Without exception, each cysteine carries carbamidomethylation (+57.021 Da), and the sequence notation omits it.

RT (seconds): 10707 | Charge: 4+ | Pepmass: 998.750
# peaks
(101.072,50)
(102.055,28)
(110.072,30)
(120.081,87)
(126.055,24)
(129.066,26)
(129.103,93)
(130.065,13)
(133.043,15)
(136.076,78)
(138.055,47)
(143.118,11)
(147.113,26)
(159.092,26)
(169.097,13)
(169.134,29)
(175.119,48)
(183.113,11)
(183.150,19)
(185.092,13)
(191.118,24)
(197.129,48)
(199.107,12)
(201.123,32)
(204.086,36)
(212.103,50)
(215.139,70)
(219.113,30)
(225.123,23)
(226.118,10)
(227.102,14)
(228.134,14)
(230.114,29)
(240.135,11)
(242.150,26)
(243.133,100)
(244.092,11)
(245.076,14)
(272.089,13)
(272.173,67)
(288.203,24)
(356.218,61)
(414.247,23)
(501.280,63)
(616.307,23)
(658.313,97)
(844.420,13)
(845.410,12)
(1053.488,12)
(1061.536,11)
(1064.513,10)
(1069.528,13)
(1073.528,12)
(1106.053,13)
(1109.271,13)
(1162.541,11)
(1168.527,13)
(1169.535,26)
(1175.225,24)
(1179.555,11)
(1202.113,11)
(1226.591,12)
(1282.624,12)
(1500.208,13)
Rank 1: ELLLPNWQGSGSHGLTIAQRDDGVFVQEVTQN(deam)SPAAR (good, 85%)
Molecular formula: C173H271N51O58
Protein: Neuroblast differentiation-associated protein AHNAK (AHNAK, Q09666)
Position in protein: 9-45
Protein's organism: Homo sapiens
Measured neutral mass: 3990.971 Da
Interpreted peaks: [(101.072, "immonium Q"), (102.055, "a1"), (110.072, "immonium H"), (120.081, "immonium F"), (159.092, "immonium W"), (175.119, "y1"), (215.139, "a2"), (225.123, "b2-H2O"), (240.135, "int(PAA)"), (243.133, "b2"), (356.218, "b3"), (414.247, "y4"), (501.280, "y5"), (616.307, "y6"), (845.410, "y8"), (1073.528, "y10"), (1175.225, "y33+++"), (1202.113, "y22++"), (1282.624, "b12")]

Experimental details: The sample was taken from Homo sapiens. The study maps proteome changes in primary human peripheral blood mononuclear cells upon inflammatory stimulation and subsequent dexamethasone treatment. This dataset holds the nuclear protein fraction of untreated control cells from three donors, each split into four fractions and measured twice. Sample conditions: material: peripheral blood mononuclear cells; treatment: untreated control; extract: nuclear proteins; method: Q Exactive LC-MS/MS. The digest was prepared with trypsin. Fragmentation method: HCD.